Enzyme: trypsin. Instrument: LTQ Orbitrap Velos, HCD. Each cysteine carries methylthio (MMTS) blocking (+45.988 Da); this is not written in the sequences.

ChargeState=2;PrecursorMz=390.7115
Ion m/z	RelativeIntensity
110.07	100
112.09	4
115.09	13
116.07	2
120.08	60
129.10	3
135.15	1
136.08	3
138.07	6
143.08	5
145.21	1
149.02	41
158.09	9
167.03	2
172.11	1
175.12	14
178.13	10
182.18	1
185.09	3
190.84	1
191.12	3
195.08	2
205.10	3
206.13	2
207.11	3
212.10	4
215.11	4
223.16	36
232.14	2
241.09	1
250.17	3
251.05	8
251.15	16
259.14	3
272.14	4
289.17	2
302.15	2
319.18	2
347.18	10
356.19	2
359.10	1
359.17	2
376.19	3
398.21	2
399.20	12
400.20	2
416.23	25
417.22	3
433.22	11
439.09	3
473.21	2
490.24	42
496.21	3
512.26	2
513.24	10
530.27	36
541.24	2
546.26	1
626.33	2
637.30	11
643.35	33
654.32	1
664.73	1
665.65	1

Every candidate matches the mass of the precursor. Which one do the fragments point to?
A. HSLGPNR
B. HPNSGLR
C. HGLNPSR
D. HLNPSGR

The answer is D, HLNPSGR. Per candidate, the matched b and y ions number 3 for A, 2 for B, 2 for C and 7 for D.

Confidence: 0.99
What each peak is:
110.07  Imm-H
112.09  Imm-R-NH3
158.09  y1-NH3+
175.12  y1+
185.09  int. PS
212.10  int. NP
215.11  y2-NH3+
223.16  a2+
232.14  y2+
251.15  b2+
302.15  y3-NH3+
319.18  y3+
347.18  b3-H2O+
398.21  y4-H2O+
399.20  y4-NH3+
416.23  y4+
512.26  y5-H2O+
513.24  y5-NH3+
530.27  y5+
626.33  y6-NH3+
643.35  y6+